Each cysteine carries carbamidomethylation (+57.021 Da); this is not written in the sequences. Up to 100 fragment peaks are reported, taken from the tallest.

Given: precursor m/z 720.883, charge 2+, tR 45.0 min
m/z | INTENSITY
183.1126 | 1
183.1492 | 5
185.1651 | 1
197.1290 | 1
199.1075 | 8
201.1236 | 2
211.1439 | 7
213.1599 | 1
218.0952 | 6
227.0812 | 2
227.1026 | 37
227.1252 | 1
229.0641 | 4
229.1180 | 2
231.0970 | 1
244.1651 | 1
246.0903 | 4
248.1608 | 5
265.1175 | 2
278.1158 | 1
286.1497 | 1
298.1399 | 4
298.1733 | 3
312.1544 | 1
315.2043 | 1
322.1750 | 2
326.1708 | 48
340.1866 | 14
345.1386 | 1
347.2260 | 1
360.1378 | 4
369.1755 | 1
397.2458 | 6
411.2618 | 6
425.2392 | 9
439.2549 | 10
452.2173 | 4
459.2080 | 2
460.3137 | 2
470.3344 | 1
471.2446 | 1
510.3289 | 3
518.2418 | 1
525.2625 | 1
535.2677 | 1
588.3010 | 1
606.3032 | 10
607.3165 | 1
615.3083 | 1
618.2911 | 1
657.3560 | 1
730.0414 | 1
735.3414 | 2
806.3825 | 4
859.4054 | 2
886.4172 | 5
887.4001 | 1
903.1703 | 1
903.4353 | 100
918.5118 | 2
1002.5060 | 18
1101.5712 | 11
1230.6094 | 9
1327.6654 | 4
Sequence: IPEVVPAEATMQR (confident, 99%)
Elemental formula: C62H105N17O20S; Calculated monoisotopic mass: 1439.7442 Da; Bond coverage: 9 of 12; Source protein: Uncharacterized protein (LMXM_34_2920, E9B6H1); Position in protein: 721-733
Interpreted peaks:
y4	535.2677
y5	606.3032
y6	735.3414
y7	806.3825
y8	903.4353
y8²⁺	452.2173
y9	1002.5060
y10	1101.5712
y11	1230.6094
y12	1327.6654
b2	211.1439
b3	340.1866
b4	439.2549
y2-NH3	286.1497
y4-NH3	518.2418
b3-H2O	322.1750
a2	183.1492
a4	411.2618
internal-VP	197.1290
internal-PE-CO	199.1075
internal-EV-CO	201.1236
internal-PE	227.1026
internal-EV	229.1180
internal-PAE	298.1399
internal-PEV	326.1708
internal-PAEA	369.1755
internal-PEVV	425.2392

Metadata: Derived from Leishmania mexicana MHOM/GT/2001/U1103. Experimental condition: strain: MHOM/GT/2001/U1103 Cas9 T7; material: flagellar skeletons (axonemes) of promastigotes; genotype: parental (Cas9 T7); extract: detergent- and salt-insoluble flagellar skeleton fraction. The digestion used trypsin. The peptide ions were fragmented by HCD; the mass spectrometer was Q Exactive.